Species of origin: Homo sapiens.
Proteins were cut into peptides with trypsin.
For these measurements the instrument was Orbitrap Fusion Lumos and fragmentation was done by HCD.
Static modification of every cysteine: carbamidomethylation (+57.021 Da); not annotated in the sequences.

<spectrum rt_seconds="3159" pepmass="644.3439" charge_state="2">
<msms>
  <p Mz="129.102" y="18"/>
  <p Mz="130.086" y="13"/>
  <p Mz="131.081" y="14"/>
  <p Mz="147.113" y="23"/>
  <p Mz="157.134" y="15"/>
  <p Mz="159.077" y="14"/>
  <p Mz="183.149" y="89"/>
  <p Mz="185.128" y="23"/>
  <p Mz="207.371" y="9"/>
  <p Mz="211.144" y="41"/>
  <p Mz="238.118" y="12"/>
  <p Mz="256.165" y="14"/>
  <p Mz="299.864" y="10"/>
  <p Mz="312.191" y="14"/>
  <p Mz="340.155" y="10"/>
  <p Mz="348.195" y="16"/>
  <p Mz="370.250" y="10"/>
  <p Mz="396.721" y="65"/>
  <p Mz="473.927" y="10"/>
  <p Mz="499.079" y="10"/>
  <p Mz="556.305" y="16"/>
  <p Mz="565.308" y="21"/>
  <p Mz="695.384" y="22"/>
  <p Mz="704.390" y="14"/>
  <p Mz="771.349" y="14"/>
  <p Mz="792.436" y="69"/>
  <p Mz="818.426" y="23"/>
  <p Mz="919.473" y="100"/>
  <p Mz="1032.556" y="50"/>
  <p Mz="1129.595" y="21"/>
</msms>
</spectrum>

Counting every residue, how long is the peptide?
12 residues.

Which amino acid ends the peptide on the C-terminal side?
K, that is, lysine.

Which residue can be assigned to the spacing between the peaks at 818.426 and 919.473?
The two peaks differ by 101.047; this matches threonine (T), residue mass 101.048.

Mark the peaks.
147.113 (y1) | 818.426 (y7) | 919.473 (y8) | 1032.556 (y9) | 565.308 (y10^2) | 159.077 (b2) | 129.102 (y1-H2O) | 130.086 (y1-NH3) | 556.305 (y10-H2O^2) | 238.118 (b3-H2O) | 131.081 (a2) | 183.149 (PL-CO internal) | 211.144 (PL internal) | 312.191 (TPL internal)

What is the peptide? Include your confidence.
GTPLTNTEDVLK
How sure: high, 99%